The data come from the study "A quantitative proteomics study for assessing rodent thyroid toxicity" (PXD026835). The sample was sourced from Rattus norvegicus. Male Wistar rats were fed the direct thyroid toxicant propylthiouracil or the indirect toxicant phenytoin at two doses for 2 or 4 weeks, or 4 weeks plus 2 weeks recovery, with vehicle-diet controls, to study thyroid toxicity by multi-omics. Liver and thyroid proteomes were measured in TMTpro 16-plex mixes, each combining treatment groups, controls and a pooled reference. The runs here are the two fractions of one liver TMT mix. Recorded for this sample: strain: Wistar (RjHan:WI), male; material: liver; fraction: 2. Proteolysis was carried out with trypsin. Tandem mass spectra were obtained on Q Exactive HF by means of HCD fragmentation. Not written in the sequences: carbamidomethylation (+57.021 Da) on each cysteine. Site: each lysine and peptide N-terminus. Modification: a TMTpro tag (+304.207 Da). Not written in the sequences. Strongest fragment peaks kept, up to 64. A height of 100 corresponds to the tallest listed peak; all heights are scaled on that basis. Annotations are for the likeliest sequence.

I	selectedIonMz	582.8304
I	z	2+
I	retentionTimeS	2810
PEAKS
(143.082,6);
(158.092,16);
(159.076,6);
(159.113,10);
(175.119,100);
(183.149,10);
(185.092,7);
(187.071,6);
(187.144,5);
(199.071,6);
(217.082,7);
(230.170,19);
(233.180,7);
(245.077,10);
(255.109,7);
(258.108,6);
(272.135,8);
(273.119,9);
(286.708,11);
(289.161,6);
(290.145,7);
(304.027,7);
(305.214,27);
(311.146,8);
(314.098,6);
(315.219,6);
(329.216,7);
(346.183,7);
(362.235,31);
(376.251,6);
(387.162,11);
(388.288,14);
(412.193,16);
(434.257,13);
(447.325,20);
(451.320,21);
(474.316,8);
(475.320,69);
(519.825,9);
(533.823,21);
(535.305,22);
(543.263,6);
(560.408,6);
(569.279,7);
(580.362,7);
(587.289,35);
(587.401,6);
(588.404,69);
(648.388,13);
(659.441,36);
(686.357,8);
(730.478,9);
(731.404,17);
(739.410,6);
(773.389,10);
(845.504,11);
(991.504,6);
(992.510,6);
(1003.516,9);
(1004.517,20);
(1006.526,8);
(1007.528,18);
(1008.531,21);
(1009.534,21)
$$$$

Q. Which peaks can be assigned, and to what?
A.
m/z 158.092: y1-NH3
m/z 175.119: y1
m/z 272.135: y2-H2O
m/z 273.119: y2-NH3
m/z 290.145: y2
m/z 305.214: tag ion
m/z 387.162: y3-NH3
m/z 434.257: b1
m/z 535.305: b2
m/z 648.388: b3
m/z 731.404: y6

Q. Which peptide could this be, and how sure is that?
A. ETILNDR
ID confidence: almost certain, 99%
Other contenders: none

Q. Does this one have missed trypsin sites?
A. No, none.

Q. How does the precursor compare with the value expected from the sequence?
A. Error -0.7 ppm vs. calculated m/z 582.8308.

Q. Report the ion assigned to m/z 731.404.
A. What appears at m/z 731.404 is y6, namely the last 6 residues (TILNDR), charge 1+.

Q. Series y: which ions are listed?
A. y1, y2 and y6.